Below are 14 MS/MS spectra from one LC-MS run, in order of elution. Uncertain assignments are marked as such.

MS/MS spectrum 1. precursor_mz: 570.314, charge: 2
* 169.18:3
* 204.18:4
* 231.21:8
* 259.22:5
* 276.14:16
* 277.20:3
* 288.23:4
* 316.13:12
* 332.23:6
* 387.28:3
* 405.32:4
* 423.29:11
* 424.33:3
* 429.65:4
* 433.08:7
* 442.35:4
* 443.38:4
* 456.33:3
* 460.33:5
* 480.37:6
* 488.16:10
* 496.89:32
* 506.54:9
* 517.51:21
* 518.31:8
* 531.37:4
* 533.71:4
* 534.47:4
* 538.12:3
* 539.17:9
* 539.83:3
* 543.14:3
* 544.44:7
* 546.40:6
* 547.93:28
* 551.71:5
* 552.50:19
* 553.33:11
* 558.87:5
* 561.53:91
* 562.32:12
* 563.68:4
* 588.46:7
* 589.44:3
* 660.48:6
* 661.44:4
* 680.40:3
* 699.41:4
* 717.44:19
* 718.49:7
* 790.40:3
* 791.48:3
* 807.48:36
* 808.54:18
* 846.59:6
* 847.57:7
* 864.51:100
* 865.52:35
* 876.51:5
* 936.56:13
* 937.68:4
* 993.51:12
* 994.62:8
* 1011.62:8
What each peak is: 259.22 = b2-NH3, 276.14 = b2, 332.23 = y2, 405.32 = b3-H2O, 423.29 = b3, 424.33 = b3 M+1, 442.35 = y3-H2O, 443.38 = y3-NH3, 460.33 = y3, 496.89 = y7²⁺, 552.50 = b4, 561.53 = prec-H2O²⁺, 588.46 = y4, 589.44 = y4 M+1, 680.40 = b5, 699.41 = y5-H2O, 717.44 = y5, 718.49 = y5 M+1, 790.40 = b6-H2O, 846.59 = y6-H2O, 847.57 = y6-NH3, 864.51 = y6, 865.52 = y6 M+1, 993.51 = b7, 994.62 = b7 M+1
Likeliest peptide: FKFEQQK(cam)K
Certainty: 45%
Also possible: FKFEQQKK(cam) (25%)
Same sequence; the site is what is uncertain.

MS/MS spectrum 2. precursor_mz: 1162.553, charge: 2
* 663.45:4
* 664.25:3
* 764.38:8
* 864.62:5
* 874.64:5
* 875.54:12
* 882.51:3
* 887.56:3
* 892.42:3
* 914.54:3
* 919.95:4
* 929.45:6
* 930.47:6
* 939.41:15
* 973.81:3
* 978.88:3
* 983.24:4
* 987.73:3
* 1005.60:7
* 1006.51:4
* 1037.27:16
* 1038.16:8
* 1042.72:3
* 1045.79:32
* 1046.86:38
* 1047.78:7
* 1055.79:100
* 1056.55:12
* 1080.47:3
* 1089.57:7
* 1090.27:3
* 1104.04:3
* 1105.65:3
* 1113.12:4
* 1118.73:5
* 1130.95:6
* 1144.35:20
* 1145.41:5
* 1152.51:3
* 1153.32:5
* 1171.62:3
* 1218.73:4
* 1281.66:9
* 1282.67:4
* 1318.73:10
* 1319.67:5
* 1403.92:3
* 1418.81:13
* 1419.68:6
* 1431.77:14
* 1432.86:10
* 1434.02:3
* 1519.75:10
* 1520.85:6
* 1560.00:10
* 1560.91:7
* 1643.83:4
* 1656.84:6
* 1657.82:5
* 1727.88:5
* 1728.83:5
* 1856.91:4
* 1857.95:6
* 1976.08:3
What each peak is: 663.45 = y6, 764.38 = y7, 864.62 = y15²⁺, 875.54 = y8-NH3, 887.56 = b9-H2O, 892.42 = y8, 1005.60 = y9, 1006.51 = y9 M+1, 1042.72 = b10, 1045.79 = b19²⁺, 1046.86 = y19-H2O²⁺, 1055.79 = y19²⁺, 1153.32 = prec-H2O²⁺, 1171.62 = b11, 1281.66 = y11, 1282.67 = y11 M+1, 1318.73 = b12, 1319.67 = b12 M+1, 1418.81 = y12, 1419.68 = y12 M+1, 1431.77 = b13, 1432.86 = b13 M+1, 1519.75 = y13, 1520.85 = y13 M+1, 1560.00 = b14, 1560.91 = b14 M+1, 1643.83 = b15-NH3, 1656.84 = y14, 1657.82 = y14 M+1, 1727.88 = y15, 1728.83 = y15 M+1, 1856.91 = y16, 1857.95 = y16 M+1
Likeliest peptide: VNPGVEAHTHEFIQTGQEDSK at M+1
Certainty: 90%
Also possible: VNPGVEAHTHEFIQ(deam)TGQEDSK (5%)
The extra dalton could be deamidation or an isotope peak.

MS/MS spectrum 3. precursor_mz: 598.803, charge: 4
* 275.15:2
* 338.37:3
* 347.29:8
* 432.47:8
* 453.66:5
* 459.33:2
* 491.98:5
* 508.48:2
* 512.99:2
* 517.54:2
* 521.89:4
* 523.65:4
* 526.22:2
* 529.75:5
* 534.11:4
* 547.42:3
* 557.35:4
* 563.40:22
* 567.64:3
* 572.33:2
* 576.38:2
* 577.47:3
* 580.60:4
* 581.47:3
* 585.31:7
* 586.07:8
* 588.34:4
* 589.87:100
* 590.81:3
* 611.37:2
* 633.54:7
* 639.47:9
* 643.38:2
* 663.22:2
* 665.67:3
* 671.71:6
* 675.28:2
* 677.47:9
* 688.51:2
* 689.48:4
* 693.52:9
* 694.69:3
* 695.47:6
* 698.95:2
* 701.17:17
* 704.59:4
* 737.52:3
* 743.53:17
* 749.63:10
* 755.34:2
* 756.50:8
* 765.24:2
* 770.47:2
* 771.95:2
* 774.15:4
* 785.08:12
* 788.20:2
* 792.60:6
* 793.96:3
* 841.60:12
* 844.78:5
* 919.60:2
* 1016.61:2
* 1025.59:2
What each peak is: 347.29 = y6²⁺, 563.40 = y15³⁺, 639.47 = y17³⁺ or b17-H2O³⁺, 643.38 = b11²⁺, 677.47 = y18³⁺ or a6, 693.52 = y6, 694.69 = y6 M+1, 737.52 = y13²⁺, 743.53 = b20-H2O³⁺, 749.63 = b20³⁺ or y20-H2O³⁺, 756.50 = b13-H2O²⁺, 785.08 = b14-H2O²⁺ or y14-H2O²⁺, 841.60 = b15-H2O²⁺, 919.60 = b8
Likeliest peptide: QYANEVTLDHNEN(deam)GIPHALKK
Certainty: 85%
Also possible: QYANEVTLDHN(deam)ENGIPHALKK (5%)
Same sequence; the site is what is uncertain.

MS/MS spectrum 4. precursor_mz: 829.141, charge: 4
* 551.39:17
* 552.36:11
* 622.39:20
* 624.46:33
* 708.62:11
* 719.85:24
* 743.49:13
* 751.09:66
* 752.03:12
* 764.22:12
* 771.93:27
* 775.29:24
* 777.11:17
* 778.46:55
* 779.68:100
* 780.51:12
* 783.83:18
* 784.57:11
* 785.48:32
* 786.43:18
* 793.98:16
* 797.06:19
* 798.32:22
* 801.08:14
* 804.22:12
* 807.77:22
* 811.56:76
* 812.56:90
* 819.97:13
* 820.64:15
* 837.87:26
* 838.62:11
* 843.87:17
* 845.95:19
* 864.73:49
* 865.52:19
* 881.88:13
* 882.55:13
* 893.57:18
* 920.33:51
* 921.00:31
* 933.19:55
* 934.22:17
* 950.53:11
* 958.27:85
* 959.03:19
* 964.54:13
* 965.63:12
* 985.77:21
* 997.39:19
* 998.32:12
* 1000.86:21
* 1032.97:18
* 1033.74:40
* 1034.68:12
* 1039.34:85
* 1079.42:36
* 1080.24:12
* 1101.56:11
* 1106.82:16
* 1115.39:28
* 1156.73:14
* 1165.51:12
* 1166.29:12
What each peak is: 624.46 = b17³⁺, 778.46 = y6, 785.48 = b7, 786.43 = b7 M+1, 864.73 = y15²⁺, 893.57 = y7, 920.33 = y24³⁺, 933.19 = y16²⁺, 964.54 = y8, 985.77 = b18²⁺, 997.39 = y17²⁺, 1079.42 = y18²⁺, 1101.56 = y9, 1106.82 = b20²⁺
Likeliest peptide: VVDKLDDQATAYEHGDIVIEHADGEKC(cam)ER at M+1
Certainty: 98%

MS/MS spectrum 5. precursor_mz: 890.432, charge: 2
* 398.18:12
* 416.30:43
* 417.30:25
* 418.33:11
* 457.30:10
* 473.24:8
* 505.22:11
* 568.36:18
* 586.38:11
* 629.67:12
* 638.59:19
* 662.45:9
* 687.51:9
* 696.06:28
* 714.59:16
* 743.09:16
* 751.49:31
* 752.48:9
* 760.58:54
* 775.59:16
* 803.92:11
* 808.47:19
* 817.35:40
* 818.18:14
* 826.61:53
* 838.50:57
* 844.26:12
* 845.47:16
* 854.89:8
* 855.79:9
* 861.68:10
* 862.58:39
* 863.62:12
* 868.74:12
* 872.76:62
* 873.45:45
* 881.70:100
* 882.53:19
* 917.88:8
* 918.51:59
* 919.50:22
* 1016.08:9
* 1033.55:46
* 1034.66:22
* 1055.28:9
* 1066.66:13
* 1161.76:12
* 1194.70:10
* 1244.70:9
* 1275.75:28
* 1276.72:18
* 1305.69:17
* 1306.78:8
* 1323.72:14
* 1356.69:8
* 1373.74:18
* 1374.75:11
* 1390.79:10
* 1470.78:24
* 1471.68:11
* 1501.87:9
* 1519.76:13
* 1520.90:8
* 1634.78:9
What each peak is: 457.30 = y3, 505.22 = b4, 568.36 = y4-H2O, 586.38 = y4, 638.59 = y10²⁺, 662.45 = b11²⁺, 696.06 = y11²⁺, 714.59 = y5, 751.49 = y12-H2O²⁺, 760.58 = y12²⁺, 817.35 = y13²⁺ or b13²⁺, 845.47 = b7-NH3, 862.58 = b7, 863.62 = b7 M+1, 881.70 = prec-H2O²⁺, 918.51 = y7, 1033.55 = y8, 1034.66 = y8 M+1, 1066.66 = b9, 1161.76 = y9, 1194.70 = b10, 1275.75 = y10, 1276.72 = y10 M+1, 1305.69 = b11-H2O, 1306.78 = b11-H2O M+1, 1323.72 = b11, 1373.74 = y11-NH3, 1374.75 = y11-NH3 M+1, 1390.79 = y11, 1470.78 = b12, 1471.68 = b12 M+1, 1519.76 = y12, 1520.90 = y12 M+1
Likeliest peptide: FIEDNKN(deam)GFKEFYK
Certainty: 99%

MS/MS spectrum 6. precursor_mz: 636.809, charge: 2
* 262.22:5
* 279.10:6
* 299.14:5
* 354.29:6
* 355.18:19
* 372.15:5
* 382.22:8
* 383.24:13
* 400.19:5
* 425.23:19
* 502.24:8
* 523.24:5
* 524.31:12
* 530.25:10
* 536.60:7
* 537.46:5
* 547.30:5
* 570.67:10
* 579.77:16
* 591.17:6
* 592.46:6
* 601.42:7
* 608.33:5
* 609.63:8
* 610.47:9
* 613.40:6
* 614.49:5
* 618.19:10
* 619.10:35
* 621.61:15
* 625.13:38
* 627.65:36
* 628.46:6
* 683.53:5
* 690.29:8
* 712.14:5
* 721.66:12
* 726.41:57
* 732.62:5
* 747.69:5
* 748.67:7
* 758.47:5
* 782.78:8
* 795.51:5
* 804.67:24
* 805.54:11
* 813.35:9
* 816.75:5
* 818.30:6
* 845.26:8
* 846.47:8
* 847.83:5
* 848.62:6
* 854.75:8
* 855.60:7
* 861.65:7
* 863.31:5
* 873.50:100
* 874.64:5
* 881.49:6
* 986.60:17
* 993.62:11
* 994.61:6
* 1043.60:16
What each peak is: 262.22 = y2, 372.15 = a4, 382.22 = b4-H2O, 383.24 = b4-NH3, 400.19 = b4, 425.23 = y3, 524.31 = y4, 530.25 = b5-NH3, 547.30 = b5, 579.77 = y10²⁺, 608.33 = y5-NH3, 627.65 = prec-H2O²⁺, 726.41 = y6, 873.50 = y7, 874.64 = y7 M+1, 986.60 = y8, 1043.60 = y9
Likeliest peptide: NN(deam)GLFTTVYDK
Certainty: 98%

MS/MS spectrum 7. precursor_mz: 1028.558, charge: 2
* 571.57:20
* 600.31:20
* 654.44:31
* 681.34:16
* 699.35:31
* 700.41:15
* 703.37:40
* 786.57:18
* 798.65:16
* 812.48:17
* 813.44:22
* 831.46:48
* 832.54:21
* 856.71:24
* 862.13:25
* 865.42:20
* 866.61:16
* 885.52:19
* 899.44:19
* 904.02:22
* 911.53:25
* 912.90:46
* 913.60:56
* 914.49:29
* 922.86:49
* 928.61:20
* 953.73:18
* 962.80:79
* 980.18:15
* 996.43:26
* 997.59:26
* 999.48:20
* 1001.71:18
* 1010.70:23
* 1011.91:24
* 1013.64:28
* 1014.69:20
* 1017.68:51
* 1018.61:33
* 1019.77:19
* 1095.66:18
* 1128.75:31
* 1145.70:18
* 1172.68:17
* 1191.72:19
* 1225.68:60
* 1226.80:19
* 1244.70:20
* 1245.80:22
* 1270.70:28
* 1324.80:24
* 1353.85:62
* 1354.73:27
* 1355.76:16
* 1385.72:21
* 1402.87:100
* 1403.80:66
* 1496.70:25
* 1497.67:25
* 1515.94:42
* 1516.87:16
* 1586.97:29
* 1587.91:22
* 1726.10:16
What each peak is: 654.44 = b7, 703.37 = y6, 812.48 = b9, 831.46 = y7, 832.54 = y7 M+1, 911.53 = b10, 922.86 = y18²⁺, 962.80 = b19²⁺, 1017.68 = y9, 1018.61 = y9 M+1, 1145.70 = y10, 1225.68 = b13, 1244.70 = y11, 1353.85 = b14, 1354.73 = b14 M+1, 1402.87 = y13, 1403.80 = y13 M+1, 1515.94 = y14, 1516.87 = y14 M+1, 1586.97 = y15, 1587.91 = y15 M+1, 1726.10 = b17
Likeliest peptide: IVAN(deam)AAISAVQGEKPQFVVN
Certainty: 90%

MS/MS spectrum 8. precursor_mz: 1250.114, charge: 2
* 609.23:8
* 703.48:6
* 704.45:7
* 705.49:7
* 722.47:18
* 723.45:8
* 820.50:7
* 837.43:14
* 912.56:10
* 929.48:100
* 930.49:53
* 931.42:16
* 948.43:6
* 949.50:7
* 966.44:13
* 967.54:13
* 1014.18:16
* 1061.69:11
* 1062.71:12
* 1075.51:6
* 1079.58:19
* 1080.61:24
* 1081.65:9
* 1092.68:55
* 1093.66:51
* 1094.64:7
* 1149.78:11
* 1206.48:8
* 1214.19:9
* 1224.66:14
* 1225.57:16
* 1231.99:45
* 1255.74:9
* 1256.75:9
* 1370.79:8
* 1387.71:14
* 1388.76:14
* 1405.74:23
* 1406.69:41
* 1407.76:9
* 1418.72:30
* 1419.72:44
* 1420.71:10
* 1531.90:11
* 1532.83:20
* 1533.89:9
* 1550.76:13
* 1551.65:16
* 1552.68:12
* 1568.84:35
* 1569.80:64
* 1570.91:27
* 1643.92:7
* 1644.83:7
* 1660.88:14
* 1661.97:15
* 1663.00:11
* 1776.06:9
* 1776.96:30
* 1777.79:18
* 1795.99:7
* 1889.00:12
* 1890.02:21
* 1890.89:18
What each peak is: 609.23 = b6, 703.48 = y7, 704.45 = b7-H2O, 722.47 = b7, 723.45 = b7 M+1, 820.50 = b8-NH3, 837.43 = b8, 912.56 = y9-NH3, 929.48 = y9, 930.49 = y9 M+1, 948.43 = b9-H2O, 949.50 = b9-NH3, 966.44 = b9, 1061.69 = b10-H2O, 1075.51 = y10-NH3, 1079.58 = b10, 1092.68 = y10, 1224.66 = b11-H2O, 1255.74 = y11, 1256.75 = y11 M+1, 1387.71 = b12-H2O, 1388.76 = b12-H2O M+1, 1405.74 = b12, 1418.72 = y12, 1531.90 = y13, 1550.76 = b13-H2O, 1568.84 = b13, 1643.92 = y14-NH3, 1644.83 = y14-NH3 M+1, 1660.88 = y14, 1661.97 = y14 M+1, 1776.96 = b15-H2O, 1777.79 = b15-H2O M+1, 1889.00 = y16
Likeliest peptide: EAISAHLDELYYYPETGSPTLK at M+2
Certainty: 90%

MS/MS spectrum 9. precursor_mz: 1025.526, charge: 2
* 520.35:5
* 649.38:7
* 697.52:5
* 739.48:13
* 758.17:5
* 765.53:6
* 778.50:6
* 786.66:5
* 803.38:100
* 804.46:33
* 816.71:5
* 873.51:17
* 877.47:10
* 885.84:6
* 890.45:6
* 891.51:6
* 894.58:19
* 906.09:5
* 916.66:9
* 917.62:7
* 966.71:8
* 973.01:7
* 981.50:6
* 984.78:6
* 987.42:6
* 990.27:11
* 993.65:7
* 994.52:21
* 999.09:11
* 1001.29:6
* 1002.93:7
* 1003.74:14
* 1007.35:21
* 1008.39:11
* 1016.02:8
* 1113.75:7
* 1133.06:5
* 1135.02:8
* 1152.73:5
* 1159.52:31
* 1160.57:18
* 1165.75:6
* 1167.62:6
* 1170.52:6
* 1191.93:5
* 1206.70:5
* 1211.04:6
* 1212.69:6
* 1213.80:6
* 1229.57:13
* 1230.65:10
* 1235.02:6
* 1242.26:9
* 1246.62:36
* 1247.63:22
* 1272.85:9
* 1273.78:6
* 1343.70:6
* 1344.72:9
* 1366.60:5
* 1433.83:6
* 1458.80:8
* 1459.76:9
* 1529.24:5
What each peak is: 520.35 = y4, 649.38 = y5, 803.38 = y7, 804.46 = y7 M+1, 873.51 = b8-NH3, 890.45 = b8, 916.66 = y8, 966.71 = y17-H2O²⁺, 1016.02 = prec-H2O²⁺, 1159.52 = y10, 1160.57 = y10 M+1, 1229.57 = b11-NH3, 1230.65 = b11-NH3 M+1, 1246.62 = b11, 1247.63 = b11 M+1, 1272.85 = y11, 1273.78 = y11 M+1, 1458.80 = y13, 1459.76 = y13 M+1
Likeliest peptide: VVDNYDAIENIPGELIM(ox)K at M+1
Certainty: 60%
Also possible: VVDN(deam)YDAIENIPGELIM(ox)K (10%); VVDNYDAIEN(deam)IPGELIM(ox)K (5%)
The extra dalton could be deamidation or an isotope peak.

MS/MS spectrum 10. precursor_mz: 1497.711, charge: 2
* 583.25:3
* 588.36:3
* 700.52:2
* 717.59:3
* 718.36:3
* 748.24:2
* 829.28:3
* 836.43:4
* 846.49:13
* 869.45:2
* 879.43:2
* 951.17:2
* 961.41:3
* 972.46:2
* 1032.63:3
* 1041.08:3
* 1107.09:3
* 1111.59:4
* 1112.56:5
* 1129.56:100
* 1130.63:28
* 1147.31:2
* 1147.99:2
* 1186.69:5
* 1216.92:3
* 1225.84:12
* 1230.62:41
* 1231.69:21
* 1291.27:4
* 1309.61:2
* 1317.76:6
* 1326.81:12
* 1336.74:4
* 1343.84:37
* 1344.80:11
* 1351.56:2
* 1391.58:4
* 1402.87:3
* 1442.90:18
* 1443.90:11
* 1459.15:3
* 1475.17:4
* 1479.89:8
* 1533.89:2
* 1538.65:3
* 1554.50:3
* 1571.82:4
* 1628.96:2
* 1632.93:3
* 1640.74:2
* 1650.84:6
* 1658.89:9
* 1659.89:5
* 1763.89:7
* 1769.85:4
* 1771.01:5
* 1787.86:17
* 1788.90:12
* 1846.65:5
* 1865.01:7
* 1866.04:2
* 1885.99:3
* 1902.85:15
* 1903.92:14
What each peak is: 588.36 = y4, 700.52 = b7, 717.59 = y5, 846.49 = y6, 961.41 = y7, 1032.63 = y8, 1111.59 = y9-H2O, 1112.56 = y9-NH3, 1129.56 = y9, 1130.63 = y9 M+1, 1225.84 = y21²⁺, 1230.62 = y10, 1231.69 = y10 M+1, 1291.27 = y22²⁺, 1326.81 = y23²⁺, 1343.84 = y11, 1344.80 = y11 M+1, 1442.90 = y12, 1443.90 = y12 M+1, 1533.89 = b14-H2O, 1571.82 = y13, 1632.93 = b15-H2O, 1650.84 = b15, 1658.89 = y14, 1659.89 = y14 M+1, 1763.89 = b16, 1769.85 = y15-H2O, 1787.86 = y15, 1788.90 = y15 M+1, 1865.01 = b17, 1866.04 = b17 M+1, 1885.99 = y16-NH3, 1902.85 = y16, 1903.92 = y16 M+1
Likeliest peptide: VLEAMGVDYIDESEVLTPADEEYHLR at M+1
Certainty: 99%

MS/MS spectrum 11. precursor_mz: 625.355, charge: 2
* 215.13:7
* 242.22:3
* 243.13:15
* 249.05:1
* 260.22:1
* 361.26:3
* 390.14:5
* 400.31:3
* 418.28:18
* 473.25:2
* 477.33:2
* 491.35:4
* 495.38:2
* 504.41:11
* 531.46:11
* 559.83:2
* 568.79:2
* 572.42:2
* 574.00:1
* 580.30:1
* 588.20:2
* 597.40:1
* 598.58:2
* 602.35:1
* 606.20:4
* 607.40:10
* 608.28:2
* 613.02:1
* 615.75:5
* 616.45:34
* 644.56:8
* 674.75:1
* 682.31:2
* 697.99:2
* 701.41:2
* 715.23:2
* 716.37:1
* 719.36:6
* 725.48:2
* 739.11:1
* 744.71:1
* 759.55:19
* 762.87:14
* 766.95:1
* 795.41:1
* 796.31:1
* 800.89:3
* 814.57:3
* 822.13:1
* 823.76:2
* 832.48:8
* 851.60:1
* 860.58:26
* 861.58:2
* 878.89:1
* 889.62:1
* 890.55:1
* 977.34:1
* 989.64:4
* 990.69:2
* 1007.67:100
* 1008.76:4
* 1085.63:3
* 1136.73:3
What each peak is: 215.13 = a2, 242.22 = y2-H2O, 243.13 = b2, 361.26 = y3, 390.14 = b3, 400.31 = y4-H2O, 418.28 = y4, 491.35 = b4, 504.41 = y9²⁺, 531.46 = y5, 568.79 = y10²⁺, 588.20 = b5-H2O, 606.20 = b5, 616.45 = prec-H2O²⁺, 644.56 = y6, 719.36 = b6, 759.55 = y7, 814.57 = b7-H2O, 832.48 = b7, 860.58 = y8, 861.58 = y8 M+1, 989.64 = y9-H2O, 1007.67 = y9, 1008.76 = y9 M+1, 1085.63 = b10-H2O, 1136.73 = y10
Likeliest peptide: LQ(deam)FTDILGTIK
Certainty: 99%

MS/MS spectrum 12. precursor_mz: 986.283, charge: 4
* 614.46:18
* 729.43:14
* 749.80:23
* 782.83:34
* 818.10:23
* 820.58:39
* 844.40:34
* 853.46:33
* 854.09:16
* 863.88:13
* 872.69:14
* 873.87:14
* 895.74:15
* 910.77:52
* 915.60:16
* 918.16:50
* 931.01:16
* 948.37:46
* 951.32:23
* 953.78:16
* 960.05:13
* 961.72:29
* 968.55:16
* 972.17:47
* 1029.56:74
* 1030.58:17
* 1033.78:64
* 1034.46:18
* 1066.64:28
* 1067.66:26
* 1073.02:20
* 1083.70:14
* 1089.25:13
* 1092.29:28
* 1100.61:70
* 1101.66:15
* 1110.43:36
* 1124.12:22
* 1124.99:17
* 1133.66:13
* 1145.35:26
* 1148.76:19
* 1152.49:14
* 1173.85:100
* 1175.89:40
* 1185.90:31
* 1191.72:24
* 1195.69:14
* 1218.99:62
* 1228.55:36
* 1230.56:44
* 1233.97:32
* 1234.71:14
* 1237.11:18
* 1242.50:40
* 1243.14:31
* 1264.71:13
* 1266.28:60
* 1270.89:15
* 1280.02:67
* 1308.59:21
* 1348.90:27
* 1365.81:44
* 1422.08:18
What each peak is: 614.46 = y6, 729.43 = y7, 818.10 = b16²⁺, 820.58 = b24³⁺, 844.40 = y8, 853.46 = b17²⁺ or b25³⁺, 910.77 = b28³⁺, 915.60 = y9, 918.16 = b18²⁺, 961.72 = b19²⁺, 972.17 = b30³⁺, 1029.56 = y10, 1030.58 = y10 M+1, 1033.78 = b32³⁺, 1066.64 = b11, 1100.61 = y11, 1101.66 = y11 M+1, 1124.12 = b22²⁺, 1173.85 = b23²⁺, 1175.89 = b36³⁺, 1218.99 = b37³⁺, 1230.56 = b24²⁺, 1242.50 = b38³⁺, 1266.28 = b39³⁺, 1270.89 = b25-H2O²⁺ or y13, 1280.02 = b25²⁺, 1308.59 = b26²⁺, 1422.08 = b29²⁺
Likeliest peptide: VAVAGGIK(cam)PDTIKDIVAESPDLVIVGGGIANADDPVEAAK
Certainty: 20%
Also possible: VAVAGGIKPD(cam)TIKDIVAESPDLVIVGGGIANADDPVEAAK (10%); VAVAGGIKPDTIK(cam)DIVAESPDLVIVGGGIANADDPVEAAK (10%); (cam)-VAVAGGIKPDTIKDIVAESPDLVIVGGGIANADDPVEAAK (5%)
Same sequence; the site is what is uncertain.

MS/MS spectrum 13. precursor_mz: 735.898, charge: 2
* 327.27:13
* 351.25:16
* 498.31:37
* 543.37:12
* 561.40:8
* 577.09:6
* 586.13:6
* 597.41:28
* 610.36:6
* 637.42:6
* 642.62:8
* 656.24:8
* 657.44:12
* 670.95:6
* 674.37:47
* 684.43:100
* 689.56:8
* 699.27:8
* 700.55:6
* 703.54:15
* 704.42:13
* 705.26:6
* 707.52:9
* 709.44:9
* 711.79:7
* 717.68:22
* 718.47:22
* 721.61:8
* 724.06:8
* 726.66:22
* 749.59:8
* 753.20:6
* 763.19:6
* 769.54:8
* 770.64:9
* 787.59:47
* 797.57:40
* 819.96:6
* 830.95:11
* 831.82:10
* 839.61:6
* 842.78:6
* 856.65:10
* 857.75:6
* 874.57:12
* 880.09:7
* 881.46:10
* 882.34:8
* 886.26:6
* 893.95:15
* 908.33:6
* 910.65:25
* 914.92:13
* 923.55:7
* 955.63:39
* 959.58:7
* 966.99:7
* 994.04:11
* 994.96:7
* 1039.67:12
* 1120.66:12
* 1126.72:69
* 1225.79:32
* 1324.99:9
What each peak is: 327.27 = b3-H2O, 351.25 = y3, 498.31 = y4, 543.37 = b5-H2O, 561.40 = b5, 597.41 = y5, 674.37 = b6, 684.43 = y6, 769.54 = b7-H2O, 787.59 = b7, 797.57 = y7, 874.57 = b8, 910.65 = y8, 955.63 = b9-H2O, 1039.67 = y9, 1120.66 = b10, 1126.72 = y10, 1225.79 = y11
Likeliest peptide: (cam)-STVSELLSVFGFK
Certainty: 55%

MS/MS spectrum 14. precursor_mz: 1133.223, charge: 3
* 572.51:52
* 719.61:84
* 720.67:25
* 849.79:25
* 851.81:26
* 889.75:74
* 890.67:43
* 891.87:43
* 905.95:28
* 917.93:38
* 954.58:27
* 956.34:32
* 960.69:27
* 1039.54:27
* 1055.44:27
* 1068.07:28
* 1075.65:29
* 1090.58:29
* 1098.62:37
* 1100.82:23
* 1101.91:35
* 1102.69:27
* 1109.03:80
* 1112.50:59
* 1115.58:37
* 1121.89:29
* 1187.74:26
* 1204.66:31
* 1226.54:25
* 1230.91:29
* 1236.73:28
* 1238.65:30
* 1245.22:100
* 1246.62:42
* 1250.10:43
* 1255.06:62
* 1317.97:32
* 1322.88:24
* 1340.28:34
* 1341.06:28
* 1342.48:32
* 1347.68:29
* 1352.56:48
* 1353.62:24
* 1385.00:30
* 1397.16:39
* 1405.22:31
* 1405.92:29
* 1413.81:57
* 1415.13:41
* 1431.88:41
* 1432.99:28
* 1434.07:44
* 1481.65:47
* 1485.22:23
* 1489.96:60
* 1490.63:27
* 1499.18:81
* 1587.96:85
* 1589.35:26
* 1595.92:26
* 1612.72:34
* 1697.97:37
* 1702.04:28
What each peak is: 572.51 = y5, 719.61 = y6, 720.67 = y6 M+1, 849.79 = y15²⁺, 889.75 = y8, 890.67 = y8 M+1, 905.95 = y16²⁺, 960.69 = y9, 1075.65 = a10 or y10, 1187.74 = y11-NH3, 1204.66 = b11, 1255.06 = b23²⁺, 1340.28 = b25²⁺, 1413.81 = b26²⁺ or b13-H2O, 1431.88 = b13, 1432.99 = b13 M+1, 1499.18 = b28²⁺, 1587.96 = b15, 1612.72 = b30²⁺, 1697.97 = y15
Likeliest peptide: FHTDVMGDVTTNIGVITYDNEN(deam)AGLFGINLR
Certainty: 80%

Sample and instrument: Species of origin: Staphylococcus aureus subsp. aureus str. Newman. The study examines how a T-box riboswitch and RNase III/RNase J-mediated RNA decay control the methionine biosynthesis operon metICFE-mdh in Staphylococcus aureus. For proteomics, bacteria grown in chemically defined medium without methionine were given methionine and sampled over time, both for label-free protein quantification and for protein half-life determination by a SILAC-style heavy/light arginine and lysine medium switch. The sample: strain: Newman; material: cells; medium: chemically defined medium without methionine; treatment: methionine addition after methionine deprivation; dose: 10 mM methionine; time: 240 min after methionine addition; method: Orbitrap Elite, label-free. Digestion of the proteins employed trypsin. Fragmentation | CID. Fragment m/z values are accurate only to about 0.5.